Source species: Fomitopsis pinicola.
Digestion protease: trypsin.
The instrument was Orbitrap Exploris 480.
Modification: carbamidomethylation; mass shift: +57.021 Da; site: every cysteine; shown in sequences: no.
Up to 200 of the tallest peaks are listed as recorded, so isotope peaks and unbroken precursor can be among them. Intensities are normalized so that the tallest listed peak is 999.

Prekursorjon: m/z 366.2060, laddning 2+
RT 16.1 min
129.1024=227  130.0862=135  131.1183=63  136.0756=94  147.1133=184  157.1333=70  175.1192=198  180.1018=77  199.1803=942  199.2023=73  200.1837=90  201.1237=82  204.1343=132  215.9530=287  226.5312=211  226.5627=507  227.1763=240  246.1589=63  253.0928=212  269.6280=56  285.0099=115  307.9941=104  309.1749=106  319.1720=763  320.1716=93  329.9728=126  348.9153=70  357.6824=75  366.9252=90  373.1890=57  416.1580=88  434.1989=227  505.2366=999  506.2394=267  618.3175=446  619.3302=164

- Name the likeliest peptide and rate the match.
  LLADGSR 0.99

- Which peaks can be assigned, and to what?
  175.1192 → y1
199.1803 → a2
200.1837 → a2 13C
227.1763 → b2
319.1720 → y3
434.1989 → y4
505.2366 → y5
506.2394 → y5 13C
618.3175 → y6

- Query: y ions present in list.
  y1, y3, y4, y5 and y6.

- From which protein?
  fumarate hydratase (FOMPIDRAFT_1021913, S8EGJ3, Fomitopsis schrenkii), residues 378 to 384.

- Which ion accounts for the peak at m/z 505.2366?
  m/z 505.2366 represents y5, namely the last 5 residues (ADGSR), charge 1+.

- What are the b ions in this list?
  b2.